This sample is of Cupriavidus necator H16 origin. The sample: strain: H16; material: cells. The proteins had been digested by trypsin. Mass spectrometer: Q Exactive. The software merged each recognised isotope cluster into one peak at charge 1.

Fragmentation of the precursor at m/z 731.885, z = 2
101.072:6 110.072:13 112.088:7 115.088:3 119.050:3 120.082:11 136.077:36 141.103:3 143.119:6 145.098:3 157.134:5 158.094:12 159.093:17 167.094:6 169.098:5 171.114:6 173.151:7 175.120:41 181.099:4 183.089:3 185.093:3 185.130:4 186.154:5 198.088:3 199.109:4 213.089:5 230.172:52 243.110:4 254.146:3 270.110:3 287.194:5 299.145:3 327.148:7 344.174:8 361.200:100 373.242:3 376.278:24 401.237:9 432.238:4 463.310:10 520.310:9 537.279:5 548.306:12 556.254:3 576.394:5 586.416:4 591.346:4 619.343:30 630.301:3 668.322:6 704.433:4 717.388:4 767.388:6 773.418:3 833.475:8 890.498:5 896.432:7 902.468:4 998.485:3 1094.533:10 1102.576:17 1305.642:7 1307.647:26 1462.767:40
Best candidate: [TMT6plex]-GNFAITGPDWR, probability 99%
Molecular formula: C64[13C]4H100N17[15N]O18
Calculated mass: 1461.7568 Da
Matched intensity: 61%
Source protein: DUF1254 domain-containing protein (H16_B1582, Q0K0V5)
Precursor neutral mass: 1461.755 Da
Stretches of unproven order: I5-T6, P8-D9
Explained peaks:
175.12,y_1 +R
361.20,y_2 +W
630.30,y_5 +GPD
287.19,b_1 +[TMT6plex]-G
401.24,b_2 +N
548.31,b_3 +F
619.34,b_4 +A
833.48,b_6 +IT
890.50,b_7 +G
1102.58,b_9 +PD
158.09,y_1-NH3
344.17,y_2-NH3
556.25,y_4-NH3
373.24,a_2
520.31,a_3
591.35,a_4
1462.77,prec
157.13,internal AI-CO
185.09,internal PD-CO
185.13,internal AI
213.09,internal PD
270.11,internal GPD
112.09,imm(R-NH3)
120.08,imm(F)
159.09,imm(W)
230.17,cleaved tag